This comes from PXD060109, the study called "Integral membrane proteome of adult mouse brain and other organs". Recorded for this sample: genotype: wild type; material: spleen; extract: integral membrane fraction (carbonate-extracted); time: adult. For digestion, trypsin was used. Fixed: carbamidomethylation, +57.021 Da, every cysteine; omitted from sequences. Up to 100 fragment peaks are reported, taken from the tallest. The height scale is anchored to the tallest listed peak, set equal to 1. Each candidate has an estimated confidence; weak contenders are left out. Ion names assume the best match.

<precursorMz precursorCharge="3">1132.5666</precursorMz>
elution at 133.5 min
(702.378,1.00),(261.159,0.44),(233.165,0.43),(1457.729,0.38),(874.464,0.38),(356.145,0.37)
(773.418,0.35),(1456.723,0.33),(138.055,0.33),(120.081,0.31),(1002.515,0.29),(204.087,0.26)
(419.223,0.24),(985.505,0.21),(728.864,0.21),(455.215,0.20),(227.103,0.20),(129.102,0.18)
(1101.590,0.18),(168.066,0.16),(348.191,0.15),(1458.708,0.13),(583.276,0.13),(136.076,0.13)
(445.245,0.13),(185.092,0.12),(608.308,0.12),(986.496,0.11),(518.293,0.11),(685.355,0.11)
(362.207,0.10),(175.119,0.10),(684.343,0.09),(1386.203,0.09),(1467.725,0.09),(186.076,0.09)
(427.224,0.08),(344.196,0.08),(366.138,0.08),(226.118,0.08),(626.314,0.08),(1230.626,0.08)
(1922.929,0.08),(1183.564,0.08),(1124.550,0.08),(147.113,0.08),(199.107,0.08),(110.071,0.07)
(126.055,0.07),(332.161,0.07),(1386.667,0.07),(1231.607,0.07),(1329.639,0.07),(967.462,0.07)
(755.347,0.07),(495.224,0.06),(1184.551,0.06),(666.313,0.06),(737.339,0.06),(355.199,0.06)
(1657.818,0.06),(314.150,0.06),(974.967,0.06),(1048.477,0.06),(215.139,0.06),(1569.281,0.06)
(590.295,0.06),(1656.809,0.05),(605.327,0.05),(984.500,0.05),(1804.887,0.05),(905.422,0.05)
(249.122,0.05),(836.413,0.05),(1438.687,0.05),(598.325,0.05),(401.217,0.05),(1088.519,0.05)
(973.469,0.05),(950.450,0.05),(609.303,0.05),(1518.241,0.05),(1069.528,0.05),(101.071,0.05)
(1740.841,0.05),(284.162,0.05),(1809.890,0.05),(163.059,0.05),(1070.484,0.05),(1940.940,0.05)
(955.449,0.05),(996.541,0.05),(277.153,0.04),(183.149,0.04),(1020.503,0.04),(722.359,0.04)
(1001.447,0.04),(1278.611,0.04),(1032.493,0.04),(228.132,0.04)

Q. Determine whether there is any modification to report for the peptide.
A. No, nothing to report.

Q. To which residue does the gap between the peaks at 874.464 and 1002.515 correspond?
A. The spacing of 128.051 matches glutamine (Q), whose residue mass is 128.059.

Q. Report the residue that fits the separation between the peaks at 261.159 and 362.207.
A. The gap comes to 101.048. The residue that fits is threonine (T), residue mass 101.048.

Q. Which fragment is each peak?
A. [(147.113, "y1"), (348.191, "y3"), (419.223, "y4"), (518.293, "y5"), (605.327, "y6"), (702.378, "y7"), (773.418, "y8"), (874.464, "y9"), (1002.515, "y10"), (1101.590, "y11"), (1230.626, "y12"), (1456.723, "y14"), (728.864, "y14²⁺"), (261.159, "b2"), (362.207, "b3"), (626.314, "b5"), (129.102, "y1-H2O"), (401.217, "y4-H2O"), (685.355, "y7-NH3"), (984.500, "y10-H2O"), (985.505, "y10-NH3"), (1458.708, "y26-NH3²⁺"), (344.196, "b3-H2O"), (445.245, "b4-H2O"), (608.308, "b5-H2O"), (836.413, "b7-H2O"), (905.422, "b15-NH3²⁺"), (1922.929, "b16-NH3"), (233.165, "a2"), (598.325, "a5"), (185.092, "int. PS"), (199.107, "int. PE-CO"), (227.103, "int. PE"), (228.132, "int. VQ"), (249.122, "int. FT"), (277.153, "int. YL"), (284.162, "int. PSV"), (355.199, "int. APSV"), (356.145, "int. PEE"), (455.215, "int. PEEV"), (101.071, "immonium Q"), (110.071, "immonium H"), (120.081, "immonium F"), (136.076, "immonium Y"), (1457.729, "y14 M+1")]

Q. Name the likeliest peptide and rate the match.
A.
1) IFTTYLDLQTCHVFSLPEEVQTAPSVASNK (99%)

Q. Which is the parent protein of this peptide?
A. Lysophosphatidylcholine acyltransferase 2 (Lpcat2, Q8BYI6), residues 499 to 528.

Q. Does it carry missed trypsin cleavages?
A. No missed sites.